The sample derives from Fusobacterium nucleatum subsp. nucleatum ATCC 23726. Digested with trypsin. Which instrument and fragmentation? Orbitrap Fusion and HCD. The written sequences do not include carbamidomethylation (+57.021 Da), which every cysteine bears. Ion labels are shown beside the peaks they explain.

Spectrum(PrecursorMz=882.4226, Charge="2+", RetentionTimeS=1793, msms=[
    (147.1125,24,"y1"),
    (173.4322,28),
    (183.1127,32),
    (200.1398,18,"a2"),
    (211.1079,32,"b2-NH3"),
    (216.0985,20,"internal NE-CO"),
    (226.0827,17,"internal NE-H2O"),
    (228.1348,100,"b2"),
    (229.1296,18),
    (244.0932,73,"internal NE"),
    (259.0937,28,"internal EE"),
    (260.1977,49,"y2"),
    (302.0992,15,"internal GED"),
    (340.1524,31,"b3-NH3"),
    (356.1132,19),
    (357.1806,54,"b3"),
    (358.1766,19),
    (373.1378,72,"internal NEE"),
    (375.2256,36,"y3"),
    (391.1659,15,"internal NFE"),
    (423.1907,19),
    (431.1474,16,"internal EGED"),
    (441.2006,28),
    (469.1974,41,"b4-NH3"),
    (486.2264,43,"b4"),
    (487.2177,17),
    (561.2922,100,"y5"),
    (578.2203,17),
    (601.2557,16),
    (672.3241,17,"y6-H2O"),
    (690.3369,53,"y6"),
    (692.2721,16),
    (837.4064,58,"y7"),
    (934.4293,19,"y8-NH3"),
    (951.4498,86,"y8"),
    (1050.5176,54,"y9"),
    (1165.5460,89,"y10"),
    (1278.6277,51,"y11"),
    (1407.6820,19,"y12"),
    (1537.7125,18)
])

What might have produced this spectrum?
INEELDVNFEGEDLK
Confidence: almost certain

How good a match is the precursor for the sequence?
Using the theoretical m/z of 882.4203, one obtains an error of +2.6 ppm.

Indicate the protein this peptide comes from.
DNA polymerase III, beta subunit (dnaN, D5RFT5), residues 314 to 328.

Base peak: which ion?
m/z 228.1348 is due to b2, that is, the first 2 residues (IN), charge 1+.

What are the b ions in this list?
b2, b3 and b4.